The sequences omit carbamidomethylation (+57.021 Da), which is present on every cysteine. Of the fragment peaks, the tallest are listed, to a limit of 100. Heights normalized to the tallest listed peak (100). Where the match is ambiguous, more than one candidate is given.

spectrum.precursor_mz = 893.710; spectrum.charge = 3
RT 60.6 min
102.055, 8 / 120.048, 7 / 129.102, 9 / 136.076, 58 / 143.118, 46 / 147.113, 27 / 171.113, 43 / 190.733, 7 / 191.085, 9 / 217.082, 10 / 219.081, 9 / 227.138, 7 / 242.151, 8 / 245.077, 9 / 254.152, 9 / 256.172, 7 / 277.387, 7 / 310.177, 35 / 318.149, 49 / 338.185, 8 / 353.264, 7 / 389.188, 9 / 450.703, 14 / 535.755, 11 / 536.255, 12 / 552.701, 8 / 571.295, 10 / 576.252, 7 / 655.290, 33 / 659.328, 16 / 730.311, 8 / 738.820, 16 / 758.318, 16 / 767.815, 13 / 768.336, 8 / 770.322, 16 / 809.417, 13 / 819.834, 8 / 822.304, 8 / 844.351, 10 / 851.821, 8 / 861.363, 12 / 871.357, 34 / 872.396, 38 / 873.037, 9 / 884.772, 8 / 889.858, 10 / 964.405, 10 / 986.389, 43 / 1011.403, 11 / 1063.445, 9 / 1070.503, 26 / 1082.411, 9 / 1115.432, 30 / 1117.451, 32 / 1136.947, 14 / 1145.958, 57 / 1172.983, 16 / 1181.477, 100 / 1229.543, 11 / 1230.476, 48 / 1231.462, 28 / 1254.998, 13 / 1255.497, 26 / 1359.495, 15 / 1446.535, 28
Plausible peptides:
1. GLM[Oxidation]AGGRPEGQYSEDEDTDTDEYK	99%
Elemental formula: C109H163N29O48S
Cleavages seen: 17 of 23
Protein's organism: Homo sapiens
Measured neutral mass: 2678.108 Da
Order not fixed by the main ion series: G1-L2, G6-R7, P8-Q11, D21-E22
Identified fragments:
m/z 102.06: imm E
m/z 129.10: y1-H2O
m/z 136.08: imm Y
m/z 143.12: a2
m/z 147.11: y1
m/z 171.11: b2
m/z 191.09: internal M[Oxidation]A-CO
m/z 217.08: internal SE
m/z 219.08: internal M[Oxidation]A
m/z 245.08: internal ED
m/z 254.15: b3-CH4SO
m/z 310.18: y2
m/z 318.15: b3
m/z 389.19: b4
m/z 535.76: b11++
m/z 536.26: b11++ M+1
m/z 655.29: y5
m/z 659.33: b7
m/z 770.32: y6
m/z 871.36: y7
m/z 986.39: y8
m/z 1063.45: b20++
m/z 1070.50: b11
m/z 1115.43: y9
m/z 1117.45: y19++
m/z 1136.95: y20-H2O++
m/z 1145.96: y20++
m/z 1172.98: y21-NH3++
m/z 1181.48: y21++
m/z 1230.48: y10
m/z 1255.00: y22++
m/z 1255.50: y22++ M+1
m/z 1359.50: y11
m/z 1446.54: y12

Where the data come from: The sample was obtained from Homo sapiens. Protease: trypsin. Frag. method: HCD.